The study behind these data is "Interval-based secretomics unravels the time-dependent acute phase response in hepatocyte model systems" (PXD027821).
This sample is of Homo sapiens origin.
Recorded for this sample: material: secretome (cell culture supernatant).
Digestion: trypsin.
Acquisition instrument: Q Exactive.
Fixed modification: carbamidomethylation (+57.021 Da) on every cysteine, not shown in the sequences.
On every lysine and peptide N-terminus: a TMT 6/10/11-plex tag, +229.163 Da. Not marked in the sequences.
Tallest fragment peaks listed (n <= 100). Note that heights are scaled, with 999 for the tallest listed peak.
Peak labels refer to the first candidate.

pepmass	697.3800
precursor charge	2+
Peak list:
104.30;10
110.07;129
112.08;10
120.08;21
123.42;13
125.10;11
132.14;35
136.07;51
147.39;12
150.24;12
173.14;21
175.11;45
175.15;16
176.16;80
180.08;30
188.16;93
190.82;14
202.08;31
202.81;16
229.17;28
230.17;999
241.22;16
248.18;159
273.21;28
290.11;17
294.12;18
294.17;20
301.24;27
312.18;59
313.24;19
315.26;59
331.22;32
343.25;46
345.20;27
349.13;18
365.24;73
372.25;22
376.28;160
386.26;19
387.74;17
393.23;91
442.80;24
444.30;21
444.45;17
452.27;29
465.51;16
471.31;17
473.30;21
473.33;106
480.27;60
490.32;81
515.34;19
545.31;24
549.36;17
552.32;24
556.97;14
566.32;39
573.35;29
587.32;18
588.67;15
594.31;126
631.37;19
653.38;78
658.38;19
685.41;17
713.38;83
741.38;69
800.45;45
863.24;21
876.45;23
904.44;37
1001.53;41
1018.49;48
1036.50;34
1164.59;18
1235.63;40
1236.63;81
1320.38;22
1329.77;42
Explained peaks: whole tag 230.17, y1 376.28, b3 594.31, b1 393.23, a4 713.38, y2 490.32, y3 653.38, a1 365.24, b4 741.38, b2 480.27, b6 1018.49, y4 800.45, y6 1001.53, a3 566.32, b5 904.44, a2 452.27, y2-NH3 473.30
Proposed peptide: YSNFYNK 0.99
Modifications: only the fixed ones; Calculated monoisotopic mass: 1392.7443 Da; Backbone bonds with an ion: 6 of 6; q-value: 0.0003; Order not fixed by the main ion series: none